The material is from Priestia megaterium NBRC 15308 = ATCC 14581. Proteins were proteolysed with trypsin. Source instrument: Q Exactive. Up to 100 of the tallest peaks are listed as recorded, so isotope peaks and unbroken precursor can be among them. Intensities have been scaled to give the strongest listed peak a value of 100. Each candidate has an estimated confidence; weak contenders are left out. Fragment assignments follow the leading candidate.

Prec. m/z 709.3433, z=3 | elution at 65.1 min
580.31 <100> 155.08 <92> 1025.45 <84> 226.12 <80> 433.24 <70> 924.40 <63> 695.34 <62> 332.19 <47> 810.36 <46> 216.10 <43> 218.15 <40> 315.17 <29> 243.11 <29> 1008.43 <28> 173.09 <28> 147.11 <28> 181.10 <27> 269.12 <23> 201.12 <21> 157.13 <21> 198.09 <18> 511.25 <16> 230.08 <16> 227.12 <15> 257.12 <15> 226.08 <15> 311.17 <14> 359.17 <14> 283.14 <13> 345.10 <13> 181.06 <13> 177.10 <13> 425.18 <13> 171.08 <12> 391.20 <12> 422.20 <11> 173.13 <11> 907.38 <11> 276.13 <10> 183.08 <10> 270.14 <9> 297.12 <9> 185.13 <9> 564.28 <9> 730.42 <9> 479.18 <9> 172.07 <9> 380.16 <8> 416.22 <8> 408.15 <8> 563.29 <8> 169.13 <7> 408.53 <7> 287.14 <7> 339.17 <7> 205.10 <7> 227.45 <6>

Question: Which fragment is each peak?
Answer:
147.11,y1
218.15,y2
332.19,y3
433.24,y4
580.31,y5
695.34,y6
810.36,y7
924.40,y8
1025.45,y9
173.09,b2
201.12,y2-NH3
315.17,y3-NH3
339.17,y6-H2O^2
907.38,y8-NH3
1008.43,y9-NH3
155.08,b2-H2O
226.12,b3-H2O
511.25,b6-NH3
157.13,int AL-CO
172.07,int NG
177.10,int GF-CO
185.13,int AL
198.09,int TN-H2O
205.10,int GF
216.10,int TN
230.08,int ND
243.11,int NGA
257.12,int GAQ
269.12,int TNA-H2O
276.13,int AGF
287.14,int TNA
345.10,int NDD
479.18,int DDFT
227.12,b3-H2O+i

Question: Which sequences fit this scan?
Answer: ATALNGAQAGFVTNDDFTNAK
Reliability: confident, 99%
Other possibilities: n/a

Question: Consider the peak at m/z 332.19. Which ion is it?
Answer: m/z 332.19 represents y3, namely the last 3 residues (NAK), charge 1+.

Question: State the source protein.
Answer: Aspartokinase (BG04_1055, A0A0B6ADD9), residues 97 to 117.

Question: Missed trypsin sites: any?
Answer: None present.

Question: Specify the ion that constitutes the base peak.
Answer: m/z 580.31: y5, the last 5 residues (FTNAK), charge 1+.